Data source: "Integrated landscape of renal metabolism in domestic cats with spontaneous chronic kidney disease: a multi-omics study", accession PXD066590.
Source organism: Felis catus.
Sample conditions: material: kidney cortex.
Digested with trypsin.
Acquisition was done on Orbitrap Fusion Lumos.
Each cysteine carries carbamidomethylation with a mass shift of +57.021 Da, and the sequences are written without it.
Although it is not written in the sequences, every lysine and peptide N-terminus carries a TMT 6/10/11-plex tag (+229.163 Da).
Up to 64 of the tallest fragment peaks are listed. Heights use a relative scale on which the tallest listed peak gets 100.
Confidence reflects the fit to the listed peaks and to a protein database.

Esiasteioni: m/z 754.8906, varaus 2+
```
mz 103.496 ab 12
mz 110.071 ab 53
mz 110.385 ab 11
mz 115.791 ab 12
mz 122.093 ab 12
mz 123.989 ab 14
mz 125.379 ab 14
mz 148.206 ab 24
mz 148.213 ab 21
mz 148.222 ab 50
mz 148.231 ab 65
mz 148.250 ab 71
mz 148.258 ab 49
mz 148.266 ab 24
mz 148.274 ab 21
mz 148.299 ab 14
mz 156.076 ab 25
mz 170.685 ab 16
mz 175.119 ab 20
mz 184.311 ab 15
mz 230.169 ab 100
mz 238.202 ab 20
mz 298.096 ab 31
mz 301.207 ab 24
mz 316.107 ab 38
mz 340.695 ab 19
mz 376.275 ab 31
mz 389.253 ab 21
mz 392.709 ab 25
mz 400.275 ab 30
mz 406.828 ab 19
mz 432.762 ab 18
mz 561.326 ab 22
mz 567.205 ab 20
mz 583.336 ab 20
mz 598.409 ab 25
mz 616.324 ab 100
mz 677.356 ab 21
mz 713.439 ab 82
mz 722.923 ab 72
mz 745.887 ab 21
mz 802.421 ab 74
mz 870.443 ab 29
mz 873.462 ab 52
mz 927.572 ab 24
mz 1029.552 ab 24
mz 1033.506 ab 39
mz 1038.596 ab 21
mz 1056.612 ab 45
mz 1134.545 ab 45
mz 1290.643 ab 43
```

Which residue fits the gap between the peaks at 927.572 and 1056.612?
For a gap of 129.040, the match is glutamate (E), with residue mass 129.043.

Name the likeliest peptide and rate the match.
AVVVDITEHCH
Conf.: 0.99

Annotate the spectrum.
156.076 -> y1, 316.107 -> y2, 301.207 -> b1, 400.275 -> b2, 598.409 -> b4, 713.439 -> b5, 927.572 -> b7, 1056.612 -> b8, 677.356 -> b10^2, 298.096 -> y2-18, 1038.596 -> b8-18, 745.887 -> precursor-18^2, 110.071 -> H immonium, 230.169 -> intact tag

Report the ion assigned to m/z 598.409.
Ion: b4. m/z: 598.409. Corresponds to the first 4 residues (AVVV), charge 1+.